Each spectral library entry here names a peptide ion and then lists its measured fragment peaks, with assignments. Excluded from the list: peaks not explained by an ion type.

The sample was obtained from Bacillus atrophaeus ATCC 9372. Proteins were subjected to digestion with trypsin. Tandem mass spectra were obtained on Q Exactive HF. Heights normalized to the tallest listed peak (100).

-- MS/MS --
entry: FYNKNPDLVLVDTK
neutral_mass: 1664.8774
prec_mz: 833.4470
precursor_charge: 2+
120.081		13.2 (Imm-F)
129.102		67.7 (y1-H2O)
136.075		17.2 (Imm-Y)
230.149		11.4 (y2-H2O)
243.144		33.8 (int NK)
248.160		52.7 (y2)
283.144		53.5 (a2)
311.138		19.8 (b2)
326.168		15.9 (int PDL)
363.186		23.4 (y3)
425.181		13.1 (b3)
536.246		11.7 (b4-NH3)
553.275		14.2 (b4)
575.338		31.2 (y5)
649.306		17.1 (b5-H2O)
652.350		12.0 (b11^2)
667.317		47.5 (b5)
787.493		17.1 (y7)
824.936		15.7 (precursor-NH3^2)
999.578		100.0 (y9)
Reliability: high

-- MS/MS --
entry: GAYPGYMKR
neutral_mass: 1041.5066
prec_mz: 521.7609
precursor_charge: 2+
84.081		5.2 (Imm-K-NH3)
101.071		7.9 (a2)
129.066		3.0 (b2)
136.076		100.0 (Imm-Y)
155.081		4.4 (int PG)
175.119		8.4 (y1)
207.113		11.7 (int AY-CO)
235.105		2.1 (int AY)
292.129		3.8 (b3)
318.142		2.7 (int YPG)
376.199		67.9 (y6^2)
434.254		3.7 (y3)
457.733		8.1 (y7^2)
597.315		4.3 (y4)
654.338		21.9 (y5)
734.367		3.2 (y6-NH3)
751.391		68.5 (y6)
Reliability: high

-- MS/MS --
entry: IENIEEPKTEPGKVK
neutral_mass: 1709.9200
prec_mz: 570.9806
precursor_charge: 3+
129.102		34.3 (y1-H2O)
147.112		21.4 (y1)
200.139		43.7 (int NI-CO)
215.139		100.0 (a2)
226.153		15.8 (int PK)
228.132		27.9 (int NI)
243.134		65.1 (b2)
244.092		16.5 (int EN)
246.180		12.3 (y2)
264.679		9.3 (y5^2)
283.176		16.1 (int PGK)
357.176		50.8 (b3)
492.297		36.6 (y9^2)
528.349		54.2 (y5)
547.811		17.4 (y10-H2O^2)
612.332		21.9 (y11-H2O^2)
621.337		22.8 (y11^2)
677.877		19.0 (y12^2)
726.385		13.2 (y13-NH3^2)
734.902		68.7 (y13^2)
758.435		18.3 (y7)
790.416		22.7 (y14-H2O^2)
799.424		71.5 (y14^2)
983.588		70.9 (y9)
1112.626		9.8 (y10)
1241.660		23.4 (y11)
Reliability: high

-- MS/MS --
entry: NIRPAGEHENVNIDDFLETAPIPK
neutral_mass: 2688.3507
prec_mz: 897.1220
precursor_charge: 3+
200.139		20.7 (a2)
226.154		17.4 (y2-H2O)
244.093		31.9 (int EN)
244.165		78.3 (y2)
438.226		25.8 (b8^2)
454.301		37.7 (y4)
502.747		44.8 (b9^2)
525.343		15.5 (y5)
559.769		100.0 (b10^2)
609.303		52.4 (b11^2)
626.377		18.1 (y6)
666.332		68.6 (b12^2)
722.862		19.4 (b13^2)
755.422		23.4 (y7)
780.385		18.7 (b14^2)
837.888		32.7 (b15^2)
891.445		39.6 (precursor-NH3^3)
902.912		20.5 (b16-NH3^2)
911.421		26.4 (b16^2)
1032.490		17.7 (b18^2)
1073.994		22.2 (b19-H2O^2)
1245.622		41.7 (y11)
1472.749		41.4 (y13)
Reliability: high

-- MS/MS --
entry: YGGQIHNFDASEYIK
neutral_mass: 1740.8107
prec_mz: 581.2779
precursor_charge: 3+
120.080		3.1 (Imm-F)
129.102		12.2 (y1-H2O)
130.086		6.2 (y1-NH3)
136.076		100.0 (Imm-Y)
147.113		12.2 (y1)
193.097		3.9 (a2)
221.092		8.2 (b2)
243.108		8.6 (int GGQ)
260.197		5.8 (y2)
423.257		6.3 (y3)
612.290		11.3 (y10^2)
639.330		5.0 (y5)
710.366		5.2 (y6)
761.374		4.9 (y13^2)
781.367		4.1 (y14-NH3^2)
789.872		17.2 (y14^2)
825.399		6.5 (y7)
972.457		5.6 (y8)
1086.504		13.0 (y9)
1223.561		8.5 (y10)
1319.551		8.3 (b12)
Reliability: high